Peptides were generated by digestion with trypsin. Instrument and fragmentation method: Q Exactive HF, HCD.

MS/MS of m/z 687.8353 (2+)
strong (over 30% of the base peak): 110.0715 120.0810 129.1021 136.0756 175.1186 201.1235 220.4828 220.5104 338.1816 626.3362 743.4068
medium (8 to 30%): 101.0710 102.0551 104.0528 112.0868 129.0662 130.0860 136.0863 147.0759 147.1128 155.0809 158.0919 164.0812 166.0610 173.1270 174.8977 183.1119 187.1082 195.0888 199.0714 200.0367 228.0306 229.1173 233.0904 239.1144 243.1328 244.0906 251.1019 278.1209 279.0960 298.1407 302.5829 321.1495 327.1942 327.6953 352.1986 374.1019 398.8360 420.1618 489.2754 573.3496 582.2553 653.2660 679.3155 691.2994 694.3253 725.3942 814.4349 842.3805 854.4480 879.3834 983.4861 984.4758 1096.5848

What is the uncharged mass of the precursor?
Result 1373.656 Da; calc: (m/z − 1.00728) × 2.

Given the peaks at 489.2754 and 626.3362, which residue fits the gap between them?
A gap of 137.0608 fits histidine (H), residue mass 137.0589.

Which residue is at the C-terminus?
R (arginine).

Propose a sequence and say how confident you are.
* YDIEEVHGSGIR 0.99

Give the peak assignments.
102.06 -> immonium E; 110.07 -> immonium H; 112.09 -> immonium R-NH3; 136.08 -> immonium Y; 158.09 -> y1-NH3; 175.12 -> y1; 251.10 -> a2; 279.10 -> b2; 489.28 -> y5; 626.34 -> y6; 679.32 -> precursor-NH3++; 725.39 -> y7; 854.45 -> y8; 983.49 -> y9; 1096.58 -> y10